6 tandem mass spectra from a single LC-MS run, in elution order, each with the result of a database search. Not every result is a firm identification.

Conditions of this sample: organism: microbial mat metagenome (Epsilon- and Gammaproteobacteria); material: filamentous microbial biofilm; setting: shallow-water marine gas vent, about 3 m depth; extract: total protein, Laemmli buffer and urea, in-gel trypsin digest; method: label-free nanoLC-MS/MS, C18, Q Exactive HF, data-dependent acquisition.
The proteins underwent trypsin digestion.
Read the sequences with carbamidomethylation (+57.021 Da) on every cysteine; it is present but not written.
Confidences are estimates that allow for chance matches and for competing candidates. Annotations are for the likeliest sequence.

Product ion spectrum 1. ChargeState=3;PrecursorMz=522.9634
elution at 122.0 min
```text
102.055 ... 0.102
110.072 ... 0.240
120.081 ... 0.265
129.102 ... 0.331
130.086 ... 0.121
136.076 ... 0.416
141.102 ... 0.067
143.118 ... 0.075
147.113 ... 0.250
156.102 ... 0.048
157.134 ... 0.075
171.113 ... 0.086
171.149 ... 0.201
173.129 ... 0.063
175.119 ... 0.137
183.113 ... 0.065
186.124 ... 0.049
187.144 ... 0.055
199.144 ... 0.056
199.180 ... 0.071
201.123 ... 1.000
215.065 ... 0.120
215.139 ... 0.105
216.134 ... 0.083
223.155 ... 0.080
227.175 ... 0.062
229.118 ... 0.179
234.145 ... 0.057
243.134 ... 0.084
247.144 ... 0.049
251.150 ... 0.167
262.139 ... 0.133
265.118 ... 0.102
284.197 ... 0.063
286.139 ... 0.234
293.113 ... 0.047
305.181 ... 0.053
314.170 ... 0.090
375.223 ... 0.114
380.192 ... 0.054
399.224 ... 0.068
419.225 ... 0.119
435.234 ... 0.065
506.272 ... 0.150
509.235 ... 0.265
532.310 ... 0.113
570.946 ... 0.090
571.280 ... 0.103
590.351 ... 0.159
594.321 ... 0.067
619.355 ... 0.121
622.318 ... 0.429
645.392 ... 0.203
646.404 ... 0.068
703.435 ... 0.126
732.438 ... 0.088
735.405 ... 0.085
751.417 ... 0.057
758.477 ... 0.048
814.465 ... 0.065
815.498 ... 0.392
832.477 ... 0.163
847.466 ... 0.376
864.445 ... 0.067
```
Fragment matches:
m/z 102.055: immonium E
m/z 110.072: immonium H
m/z 129.102: y(1)-H2O
m/z 130.086: y(1)-NH3
m/z 147.113: y(1)
m/z 223.155: a(2)
m/z 251.150: b(2)
m/z 262.139: y(2)
m/z 375.223: y(3)
m/z 380.192: b(3)
m/z 509.235: b(4)
m/z 590.351: y(5)
m/z 594.321: a(5)
m/z 622.318: b(5)
m/z 703.435: y(6)
m/z 735.405: b(6)
m/z 814.465: y(7)-H2O
m/z 832.477: y(7)
m/z 864.445: b(7)
What it could be:
1) HLEELIELSKLDK (confident, 99%)
Modified residues: none
Formula: C70H119N17O23
Monoisotopic mass: 1565.8665 Da
Likely also present: VVDLLAPYR/2 at m/z 523.31, with y(1) 175.119, b(2) 199.144, b(3) 314.170, y(3) 435.234, y(4) 506.272, y(5) 619.355, y(6) 732.438, y(7) 847.466

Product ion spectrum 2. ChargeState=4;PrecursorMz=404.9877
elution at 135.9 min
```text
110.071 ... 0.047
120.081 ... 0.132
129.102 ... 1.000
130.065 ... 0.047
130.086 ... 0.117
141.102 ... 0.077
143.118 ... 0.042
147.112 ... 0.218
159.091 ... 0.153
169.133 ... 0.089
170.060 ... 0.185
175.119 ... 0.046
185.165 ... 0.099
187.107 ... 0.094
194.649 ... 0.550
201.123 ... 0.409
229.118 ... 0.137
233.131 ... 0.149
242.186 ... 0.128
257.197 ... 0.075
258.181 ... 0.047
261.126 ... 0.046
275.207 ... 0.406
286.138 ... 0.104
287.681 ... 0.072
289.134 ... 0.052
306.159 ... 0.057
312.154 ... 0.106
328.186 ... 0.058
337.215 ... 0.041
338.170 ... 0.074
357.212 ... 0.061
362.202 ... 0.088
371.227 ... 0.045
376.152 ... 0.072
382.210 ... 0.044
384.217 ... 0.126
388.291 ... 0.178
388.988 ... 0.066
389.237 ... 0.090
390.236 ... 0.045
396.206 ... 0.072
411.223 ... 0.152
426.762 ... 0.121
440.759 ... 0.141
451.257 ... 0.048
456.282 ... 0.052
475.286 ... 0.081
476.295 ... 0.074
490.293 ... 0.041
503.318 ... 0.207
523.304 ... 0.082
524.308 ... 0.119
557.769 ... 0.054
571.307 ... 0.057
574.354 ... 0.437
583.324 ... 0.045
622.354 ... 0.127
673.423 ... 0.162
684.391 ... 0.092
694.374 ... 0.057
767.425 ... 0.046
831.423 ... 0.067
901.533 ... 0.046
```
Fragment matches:
m/z 129.102: y(1)-H2O
m/z 130.086: y(1)-NH3
m/z 147.112: y(1)
m/z 194.649: y(3)²⁺
m/z 233.131: a(2)
m/z 257.197: y(2)-H2O
m/z 258.181: y(2)-NH3
m/z 261.126: b(2)
m/z 275.207: y(2)
m/z 286.138: int(VAD)
m/z 287.681: y(5)²⁺
m/z 312.154: b(3)-CH4SO
m/z 328.186: int(IDV)
m/z 337.215: y(6)²⁺
m/z 357.212: int(LKD)
m/z 376.152: b(3)
m/z 388.291: y(3)
m/z 388.988: p-CH4SO⁴⁺
m/z 389.237: p-CH4SO⁴⁺ isotope
m/z 411.223: b(4)-CH4SO
m/z 456.282: int(DVLK)
m/z 503.318: y(4)
m/z 524.308: b(5)-CH4SO
m/z 574.354: y(5)
m/z 673.423: y(6)
m/z 767.425: b(7)-CH4SO
m/z 831.423: b(7)
m/z 901.533: y(8)
What it could be:
1) M(ox)IDVLKDIVADIKK (confident, 99%)
Modified residues: oxidation on M1
Formula: C72H129N17O22S
Monoisotopic mass: 1615.9219 Da

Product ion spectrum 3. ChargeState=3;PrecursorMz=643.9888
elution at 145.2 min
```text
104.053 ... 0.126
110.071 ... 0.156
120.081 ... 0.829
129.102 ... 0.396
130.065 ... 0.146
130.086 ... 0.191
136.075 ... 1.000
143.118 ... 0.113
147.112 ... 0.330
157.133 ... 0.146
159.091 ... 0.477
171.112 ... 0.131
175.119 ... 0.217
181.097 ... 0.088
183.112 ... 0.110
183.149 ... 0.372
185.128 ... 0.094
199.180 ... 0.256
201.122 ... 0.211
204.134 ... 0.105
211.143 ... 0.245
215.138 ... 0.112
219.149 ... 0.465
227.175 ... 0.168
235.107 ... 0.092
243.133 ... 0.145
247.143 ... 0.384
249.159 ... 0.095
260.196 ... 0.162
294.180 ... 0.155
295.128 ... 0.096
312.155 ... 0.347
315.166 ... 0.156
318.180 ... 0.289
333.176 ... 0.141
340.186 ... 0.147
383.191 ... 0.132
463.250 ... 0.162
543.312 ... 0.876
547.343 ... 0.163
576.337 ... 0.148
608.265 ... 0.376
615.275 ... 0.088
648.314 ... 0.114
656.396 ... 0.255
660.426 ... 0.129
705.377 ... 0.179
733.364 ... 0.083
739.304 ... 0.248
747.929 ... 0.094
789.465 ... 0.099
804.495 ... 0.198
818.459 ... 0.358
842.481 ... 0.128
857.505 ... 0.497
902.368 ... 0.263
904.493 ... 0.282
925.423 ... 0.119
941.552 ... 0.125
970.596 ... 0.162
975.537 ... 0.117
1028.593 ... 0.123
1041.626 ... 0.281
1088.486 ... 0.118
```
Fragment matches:
m/z 104.053: immonium M
m/z 120.081: immonium F
m/z 129.102: y(1)-H2O
m/z 130.086: y(1)-NH3
m/z 136.075: immonium Y
m/z 147.112: y(1)
m/z 159.091: immonium W
m/z 204.134: y(2)
m/z 315.166: y(3)-H2O
m/z 333.176: y(3)
m/z 340.186: int(PLE)
m/z 543.312: y(5)
m/z 656.396: y(6)
m/z 842.481: y(7)
m/z 925.423: b(8)
m/z 1088.486: b(9)
What it could be:
1) KGIFSM(ox)MNYWLPLEGK (tentative, 45%)
2) KGIFSMM(ox)NYWLPLEGK (tentative, 45%)
Positional isomers that this scan does not fully resolve.
Likely also present: VFALGAQLDLLK/2 at m/z 644.39, with b(2) 247.143, y(2) 260.196, b(3) 318.180, y(8) 857.505, y(9) 970.596, y(10) 1041.626

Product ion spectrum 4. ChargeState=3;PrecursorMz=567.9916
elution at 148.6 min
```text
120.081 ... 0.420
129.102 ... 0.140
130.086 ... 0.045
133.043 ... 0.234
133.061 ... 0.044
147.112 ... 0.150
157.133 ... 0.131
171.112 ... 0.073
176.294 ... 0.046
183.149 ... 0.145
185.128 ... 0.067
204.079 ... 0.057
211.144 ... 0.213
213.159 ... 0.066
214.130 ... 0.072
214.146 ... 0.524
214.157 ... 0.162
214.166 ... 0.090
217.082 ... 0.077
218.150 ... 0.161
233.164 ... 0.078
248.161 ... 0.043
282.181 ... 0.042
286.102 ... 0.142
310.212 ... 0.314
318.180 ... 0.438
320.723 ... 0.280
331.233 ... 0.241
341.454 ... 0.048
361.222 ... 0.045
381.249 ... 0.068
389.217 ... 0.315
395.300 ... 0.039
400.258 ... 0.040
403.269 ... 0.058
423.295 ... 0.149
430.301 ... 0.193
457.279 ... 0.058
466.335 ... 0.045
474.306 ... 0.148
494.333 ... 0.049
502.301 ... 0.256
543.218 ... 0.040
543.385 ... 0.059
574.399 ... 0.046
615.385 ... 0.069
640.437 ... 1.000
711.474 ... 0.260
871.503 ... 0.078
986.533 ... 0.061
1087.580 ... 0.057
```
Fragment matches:
m/z 120.081: immonium F
m/z 129.102: y(1)-H2O
m/z 130.086: y(1)-NH3
m/z 133.043: immonium C(cam)
m/z 147.112: y(1)
m/z 157.133: int(IA-CO)
m/z 171.112: b(2)
m/z 183.149: int(PL-CO)
m/z 185.128: int(IA)
m/z 211.144: int(PL)
m/z 213.159: int(LV)
m/z 217.082: int(TD)
m/z 218.150: y(2)
m/z 282.181: int(APL)
m/z 310.212: int(PLV)
m/z 318.180: b(3)
m/z 320.723: y(6)²⁺
m/z 331.233: y(3)
m/z 381.249: int(APLV)
m/z 389.217: int(GFIA)
m/z 423.295: int(PLVI)
m/z 430.301: y(4)
m/z 474.306: a(5)
m/z 494.333: int(PLVIA)
m/z 502.301: b(5)
m/z 543.385: y(5)
m/z 615.385: b(6)
m/z 640.437: y(6)
m/z 711.474: y(7)
m/z 871.503: y(8)
m/z 986.533: y(9)
m/z 1087.580: y(10)
What it could be:
1) IGFIALTDCAPLVIAK (confident, 99%)
Modified residues: only the fixed ones
Formula: C79H132N18O21S
Monoisotopic mass: 1700.9535 Da

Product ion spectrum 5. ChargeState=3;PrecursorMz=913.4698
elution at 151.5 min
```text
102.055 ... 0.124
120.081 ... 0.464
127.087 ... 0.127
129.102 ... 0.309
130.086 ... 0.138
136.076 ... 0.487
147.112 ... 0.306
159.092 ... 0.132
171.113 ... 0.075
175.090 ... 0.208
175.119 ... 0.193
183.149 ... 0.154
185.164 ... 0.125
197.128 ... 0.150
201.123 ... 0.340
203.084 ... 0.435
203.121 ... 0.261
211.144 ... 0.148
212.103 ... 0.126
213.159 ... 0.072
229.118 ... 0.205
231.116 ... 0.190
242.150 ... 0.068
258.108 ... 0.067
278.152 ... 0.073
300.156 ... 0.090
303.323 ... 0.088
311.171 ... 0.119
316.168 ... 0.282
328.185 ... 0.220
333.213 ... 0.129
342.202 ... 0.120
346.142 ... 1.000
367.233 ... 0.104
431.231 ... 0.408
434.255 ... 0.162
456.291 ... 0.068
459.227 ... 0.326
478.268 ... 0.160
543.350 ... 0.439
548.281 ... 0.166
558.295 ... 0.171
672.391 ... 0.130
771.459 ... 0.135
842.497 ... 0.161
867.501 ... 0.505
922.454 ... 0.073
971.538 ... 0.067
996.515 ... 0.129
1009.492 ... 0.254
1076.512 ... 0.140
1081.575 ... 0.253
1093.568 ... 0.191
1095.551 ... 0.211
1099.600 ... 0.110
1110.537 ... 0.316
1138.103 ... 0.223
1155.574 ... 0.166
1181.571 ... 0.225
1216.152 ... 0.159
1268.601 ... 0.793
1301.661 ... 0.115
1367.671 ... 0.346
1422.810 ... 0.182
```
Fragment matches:
m/z 102.055: immonium E
m/z 129.102: y(1)-H2O
m/z 130.086: y(1)-NH3
m/z 147.112: y(1)
m/z 175.090: a(2)
m/z 203.084: b(2)
m/z 300.156: int(EAV)
m/z 316.168: b(3)
m/z 328.185: y(6)-NH3²⁺
m/z 333.213: y(3)
m/z 342.202: int(LLD)
m/z 543.350: y(5)
m/z 672.391: y(6)
m/z 771.459: y(7)
m/z 842.497: y(8)
m/z 971.538: y(9)
m/z 1099.600: y(10)
m/z 1155.574: y(21)²⁺
m/z 1422.810: y(13)
What it could be:
1) AMLLDMSVASHCPLLQEAVEPLSVK (confident, 99%)
Modified residues: only the fixed ones
Formula: C119H200N30O37S3
Monoisotopic mass: 2737.3853 Da

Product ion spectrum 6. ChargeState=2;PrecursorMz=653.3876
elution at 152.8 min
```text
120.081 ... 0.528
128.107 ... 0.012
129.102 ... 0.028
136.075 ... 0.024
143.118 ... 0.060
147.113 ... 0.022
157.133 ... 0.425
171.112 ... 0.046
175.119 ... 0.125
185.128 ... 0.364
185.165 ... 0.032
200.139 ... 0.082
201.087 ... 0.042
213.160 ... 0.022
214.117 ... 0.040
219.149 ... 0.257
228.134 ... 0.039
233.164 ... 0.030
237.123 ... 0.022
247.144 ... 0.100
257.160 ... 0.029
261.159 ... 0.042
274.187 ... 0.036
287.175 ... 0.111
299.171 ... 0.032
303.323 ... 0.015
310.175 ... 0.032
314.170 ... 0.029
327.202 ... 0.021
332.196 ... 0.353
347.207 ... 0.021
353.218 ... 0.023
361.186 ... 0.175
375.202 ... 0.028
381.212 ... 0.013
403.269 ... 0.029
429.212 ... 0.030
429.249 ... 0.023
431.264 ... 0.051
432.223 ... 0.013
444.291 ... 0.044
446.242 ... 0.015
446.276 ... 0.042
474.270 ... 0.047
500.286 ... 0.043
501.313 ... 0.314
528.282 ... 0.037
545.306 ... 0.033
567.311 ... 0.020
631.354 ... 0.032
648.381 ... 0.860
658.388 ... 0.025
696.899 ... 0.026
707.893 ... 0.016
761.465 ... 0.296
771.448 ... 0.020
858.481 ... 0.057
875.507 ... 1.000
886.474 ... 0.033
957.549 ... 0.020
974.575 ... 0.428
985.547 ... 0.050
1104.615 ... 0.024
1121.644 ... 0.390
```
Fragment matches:
m/z 120.081: immonium F
m/z 143.118: int(GI-CO)
m/z 157.133: a(2)
m/z 171.112: int(GI)
m/z 175.119: y(1)
m/z 185.128: b(2)
m/z 185.165: int(IV-CO)
m/z 200.139: int(NI-CO)
m/z 213.160: int(IV)
m/z 214.117: int(VN)
m/z 219.149: int(FV-CO)
m/z 228.134: int(NI)
m/z 233.164: int(IF-CO)
m/z 247.144: int(FV)
m/z 257.160: y(2)-NH3
m/z 261.159: int(IF)
m/z 274.187: y(2)
m/z 327.202: int(VNI)
m/z 332.196: b(3)
m/z 361.186: int(FVN)
m/z 375.202: int(NIF)
m/z 403.269: a(4)
m/z 431.264: b(4)
m/z 432.223: int(NIFG)
m/z 444.291: y(4)
m/z 474.270: int(IFVN)
m/z 501.313: y(5)
m/z 528.282: b(5)-NH3
m/z 545.306: b(5)
m/z 631.354: y(6)-NH3
m/z 648.381: y(6)
m/z 658.388: b(6)
m/z 761.465: y(7)
m/z 858.481: y(8)-NH3
m/z 875.507: y(8)
m/z 957.549: y(9)-NH3
m/z 974.575: y(9)
m/z 1104.615: y(10)-NH3
m/z 1121.644: y(10)
What it could be:
1) AIFVNIFGGIVR (confident, 99%)
Modified residues: none
Formula: C63H100N16O14
Monoisotopic mass: 1304.7605 Da